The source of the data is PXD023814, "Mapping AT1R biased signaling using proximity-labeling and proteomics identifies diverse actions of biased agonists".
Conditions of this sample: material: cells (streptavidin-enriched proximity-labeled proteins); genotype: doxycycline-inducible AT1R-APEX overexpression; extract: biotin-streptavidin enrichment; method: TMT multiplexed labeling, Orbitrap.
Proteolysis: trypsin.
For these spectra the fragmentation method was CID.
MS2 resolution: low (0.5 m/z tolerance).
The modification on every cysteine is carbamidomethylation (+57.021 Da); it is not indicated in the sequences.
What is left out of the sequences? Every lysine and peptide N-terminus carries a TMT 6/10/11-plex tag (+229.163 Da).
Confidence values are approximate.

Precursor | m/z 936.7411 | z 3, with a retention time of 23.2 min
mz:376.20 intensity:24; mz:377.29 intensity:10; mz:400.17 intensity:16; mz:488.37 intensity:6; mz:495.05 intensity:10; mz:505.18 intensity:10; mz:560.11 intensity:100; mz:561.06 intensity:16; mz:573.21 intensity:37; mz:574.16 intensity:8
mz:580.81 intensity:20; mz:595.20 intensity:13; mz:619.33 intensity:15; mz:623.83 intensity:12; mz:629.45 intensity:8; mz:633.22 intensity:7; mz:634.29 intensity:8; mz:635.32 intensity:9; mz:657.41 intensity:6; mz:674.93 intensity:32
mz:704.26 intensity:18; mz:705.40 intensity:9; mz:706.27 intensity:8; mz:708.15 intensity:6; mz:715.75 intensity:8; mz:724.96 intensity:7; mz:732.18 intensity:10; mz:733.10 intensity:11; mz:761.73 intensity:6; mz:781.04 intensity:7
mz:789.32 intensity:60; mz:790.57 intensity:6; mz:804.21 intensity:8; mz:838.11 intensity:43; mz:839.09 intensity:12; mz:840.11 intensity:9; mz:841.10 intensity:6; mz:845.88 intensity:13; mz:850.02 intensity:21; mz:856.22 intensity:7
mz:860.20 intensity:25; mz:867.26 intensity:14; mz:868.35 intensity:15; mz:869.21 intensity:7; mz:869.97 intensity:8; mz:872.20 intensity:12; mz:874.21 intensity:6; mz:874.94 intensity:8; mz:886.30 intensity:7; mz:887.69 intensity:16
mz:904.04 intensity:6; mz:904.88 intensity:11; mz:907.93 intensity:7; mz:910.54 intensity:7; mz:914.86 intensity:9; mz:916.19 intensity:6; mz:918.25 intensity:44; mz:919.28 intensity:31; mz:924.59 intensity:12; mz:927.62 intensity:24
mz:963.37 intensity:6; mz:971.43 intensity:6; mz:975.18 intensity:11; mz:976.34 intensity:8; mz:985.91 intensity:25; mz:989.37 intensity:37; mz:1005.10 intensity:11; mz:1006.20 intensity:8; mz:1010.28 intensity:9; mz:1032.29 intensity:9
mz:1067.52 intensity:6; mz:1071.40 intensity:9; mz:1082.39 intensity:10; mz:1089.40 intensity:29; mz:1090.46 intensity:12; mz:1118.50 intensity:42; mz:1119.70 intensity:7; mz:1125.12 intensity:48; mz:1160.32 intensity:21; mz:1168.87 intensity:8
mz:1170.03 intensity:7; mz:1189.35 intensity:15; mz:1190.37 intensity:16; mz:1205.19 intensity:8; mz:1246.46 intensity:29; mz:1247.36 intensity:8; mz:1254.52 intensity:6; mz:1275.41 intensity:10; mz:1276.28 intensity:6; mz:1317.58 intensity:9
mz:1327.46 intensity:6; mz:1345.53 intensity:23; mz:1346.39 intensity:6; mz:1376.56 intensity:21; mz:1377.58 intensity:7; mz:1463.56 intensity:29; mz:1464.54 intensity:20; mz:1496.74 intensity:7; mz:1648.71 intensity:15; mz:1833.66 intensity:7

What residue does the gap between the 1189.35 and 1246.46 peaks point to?
Spacing 57.11 -> glycine (G), residue mass 57.02.

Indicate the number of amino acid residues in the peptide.
The peptide is 24 residues long.

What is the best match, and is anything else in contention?
1. PMDTDAEEAGVSTDAGGHYDCPQR: 99%

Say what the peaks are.
m/z 400.17: y3
m/z 560.11: y4
m/z 561.06: y4 isotope
m/z 573.21: b3
m/z 574.16: b3 isotope
m/z 580.81: y10^2
m/z 674.93: y5
m/z 732.18: y13^2
m/z 789.32: b5
m/z 838.11: y6
m/z 839.09: y6 isotope
m/z 845.88: y16^2
m/z 860.20: b6 or b15^2
m/z 910.54: y17^2
m/z 971.43: b7-18
m/z 975.18: y18^2 or y7
m/z 985.91: b18^2
m/z 989.37: b7
m/z 1010.28: y19^2
m/z 1032.29: y8
m/z 1067.52: b19^2
m/z 1071.40: y9-18
m/z 1089.40: y9
m/z 1090.46: y9 isotope
m/z 1118.50: b8 or y21^2
m/z 1125.12: b20^2
m/z 1160.32: y10
m/z 1189.35: b9
m/z 1205.19: b21^2
m/z 1246.46: b10
m/z 1247.36: b10 isotope
m/z 1275.41: y11
m/z 1276.28: y11 isotope
m/z 1317.58: b23^2 or a11
m/z 1327.46: b11-18
m/z 1345.53: b11
m/z 1346.39: b11 isotope
m/z 1376.56: y12
m/z 1377.58: y12 isotope
m/z 1463.56: y13
m/z 1464.54: y13 isotope
m/z 1648.71: b14
m/z 1833.66: b17

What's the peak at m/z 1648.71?
The peak at m/z 1648.71 comes from b14, that is, the first 14 residues (PMDTDAEEAGVSTD), charge 1+.

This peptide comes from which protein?
Discoidin, CUB and LCCL domain-containing protein 1 (DCBLD1, Q8N8Z6), residues 560 to 583.